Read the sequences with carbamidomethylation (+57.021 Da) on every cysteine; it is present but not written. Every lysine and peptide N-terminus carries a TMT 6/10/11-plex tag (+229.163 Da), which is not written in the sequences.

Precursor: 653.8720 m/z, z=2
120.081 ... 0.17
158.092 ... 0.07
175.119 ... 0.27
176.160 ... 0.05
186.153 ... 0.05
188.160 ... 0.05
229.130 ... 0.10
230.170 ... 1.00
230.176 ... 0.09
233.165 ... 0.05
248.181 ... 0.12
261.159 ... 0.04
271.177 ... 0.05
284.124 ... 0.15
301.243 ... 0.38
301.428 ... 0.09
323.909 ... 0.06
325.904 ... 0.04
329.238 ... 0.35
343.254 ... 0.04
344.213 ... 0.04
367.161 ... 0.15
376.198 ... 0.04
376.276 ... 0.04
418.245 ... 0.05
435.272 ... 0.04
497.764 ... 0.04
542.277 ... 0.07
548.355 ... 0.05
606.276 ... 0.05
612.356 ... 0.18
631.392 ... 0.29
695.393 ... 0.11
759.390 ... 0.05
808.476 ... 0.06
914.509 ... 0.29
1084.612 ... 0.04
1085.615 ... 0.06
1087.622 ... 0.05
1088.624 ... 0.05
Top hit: VPADM(ox)IFLR (99%)
Precursor mass error: -1.8 ppm | Matched intensity: 72%
Ions assigned:
* 175.12 = y1
* 435.27 = y3
* 548.36 = y4
* 695.39 = y5
* 329.24 = b1
* 612.36 = b4
* 759.39 = b5
* 158.09 = y1-17
* 271.18 = y2-17
* 418.25 = y3-17
* 631.39 = y5-64
* 914.51 = y8-64
* 808.48 = b6-64
* 301.24 = a1
* 284.12 = int(PAD)
* 120.08 = F immonium
* 230.17 = cleaved tag

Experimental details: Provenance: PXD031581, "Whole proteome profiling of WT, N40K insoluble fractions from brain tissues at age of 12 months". The sample was taken from Mus musculus. Recorded for this sample: run type: fraction series; material: hippocampus; time: 12 months of age; extract: RIPA-insoluble fraction (8 M urea, 2% SDS); tmt mix: wild type and N40K transgenic; fraction: 25. The protease here was trypsin. Spectra were acquired by HCD fragmentation; the instrument was Q Exactive HF.